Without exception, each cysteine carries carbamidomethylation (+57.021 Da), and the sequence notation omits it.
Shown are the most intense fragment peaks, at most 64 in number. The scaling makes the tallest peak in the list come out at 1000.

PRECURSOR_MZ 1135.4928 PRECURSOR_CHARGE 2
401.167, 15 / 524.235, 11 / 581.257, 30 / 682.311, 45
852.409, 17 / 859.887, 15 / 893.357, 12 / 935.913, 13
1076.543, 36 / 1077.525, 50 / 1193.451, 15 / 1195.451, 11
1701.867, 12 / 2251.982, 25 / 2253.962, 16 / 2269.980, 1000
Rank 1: ADDVYDDVDGQPQGLTGN[+0.9840]DFK
Reliability: fairly high
Modifications: deamidation on N18
Calculated mass: 2268.9659 Da
Mass error: +2.3 ppm
Explained intensity: 90%
Bond coverage: 7 of 20
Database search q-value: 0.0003
Neutral mass: 2268.971 Da
Order not fixed by the main ion series: A1-V4, Y5-V8, D9-Q11, P12-Q13, G14-L15, N18-K21
Fragment ions: y4 at 524.235, y5 at 581.257, y6 at 682.311, y8 at 852.409, y10 at 1077.525, b4 at 401.167, b8 at 893.357, b11 at 1193.451, precursor at 2269.980

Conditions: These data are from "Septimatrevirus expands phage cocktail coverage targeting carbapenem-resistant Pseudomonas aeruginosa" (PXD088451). Proteins were cut into peptides with trypsin. Instrument used: timsTOF HT.